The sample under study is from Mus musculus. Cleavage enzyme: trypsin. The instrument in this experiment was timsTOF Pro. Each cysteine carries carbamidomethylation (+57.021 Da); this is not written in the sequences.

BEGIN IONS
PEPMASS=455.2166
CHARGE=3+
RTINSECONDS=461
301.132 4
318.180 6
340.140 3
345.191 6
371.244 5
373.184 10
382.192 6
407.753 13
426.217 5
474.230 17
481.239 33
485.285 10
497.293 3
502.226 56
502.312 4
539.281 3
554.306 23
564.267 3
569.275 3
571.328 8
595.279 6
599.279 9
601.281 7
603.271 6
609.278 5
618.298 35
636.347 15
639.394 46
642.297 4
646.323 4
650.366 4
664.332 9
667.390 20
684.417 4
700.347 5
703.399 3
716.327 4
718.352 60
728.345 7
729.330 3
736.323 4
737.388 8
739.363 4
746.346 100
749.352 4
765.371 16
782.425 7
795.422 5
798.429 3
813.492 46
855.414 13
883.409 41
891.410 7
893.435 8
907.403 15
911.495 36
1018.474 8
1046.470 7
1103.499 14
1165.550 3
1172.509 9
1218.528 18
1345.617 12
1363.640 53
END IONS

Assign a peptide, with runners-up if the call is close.
SREEPFHYGNK
Reliability: secure, 99%

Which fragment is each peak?
318.180 y(3), 345.191 a(3), 373.184 b(3), 474.230 a(4), 481.239 y(4), 502.226 b(4), 599.279 b(5), 601.281 y(5)-NH3, 609.278 b(10)++, 618.298 y(5), 718.352 a(6), 728.345 b(6)-H2O, 729.330 b(6)-NH3, 746.346 b(6), 765.371 y(6), 855.414 a(7), 883.409 b(7), 1018.474 a(8), 1046.470 b(8), 1103.499 b(9), 1363.640 prec

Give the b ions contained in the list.
b3, b4, b5, b6, b7, b8, b9 and b10.